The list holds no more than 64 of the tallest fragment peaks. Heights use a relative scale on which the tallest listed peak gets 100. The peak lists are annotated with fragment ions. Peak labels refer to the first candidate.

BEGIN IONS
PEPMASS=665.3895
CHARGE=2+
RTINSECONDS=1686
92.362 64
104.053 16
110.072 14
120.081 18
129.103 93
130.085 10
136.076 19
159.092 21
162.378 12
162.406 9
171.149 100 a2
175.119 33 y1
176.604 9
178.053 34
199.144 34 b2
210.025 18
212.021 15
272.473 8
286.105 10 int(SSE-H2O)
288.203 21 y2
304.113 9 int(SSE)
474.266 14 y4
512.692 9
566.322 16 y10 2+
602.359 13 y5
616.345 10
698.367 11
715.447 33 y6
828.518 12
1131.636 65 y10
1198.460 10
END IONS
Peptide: VVSSEILKGELR (0.99)
Mods: none | Formula: C58H104N16O19 | Monoisotopic mass: 1328.7664 Da | Mass error: -1.4 ppm | Explained intensity: 46% | Backbone bonds with an ion: 6 of 11 | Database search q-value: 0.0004 | Protein match: Apolipoprotein D (apoda.1, A0A1S3QZH9) | Species: Salmo salar | Neutral mass: 1328.764 Da | Order not shown by the fragments: S3-I6, G9-E10

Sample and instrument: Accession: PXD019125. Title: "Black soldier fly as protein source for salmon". The sample was sourced from Salmo salar. Conditions of this sample: material: skin mucus; time: 7 weeks of feeding. The digest was prepared with trypsin. Peptides were fragmented with HCD and the spectra were recorded on Q Exactive.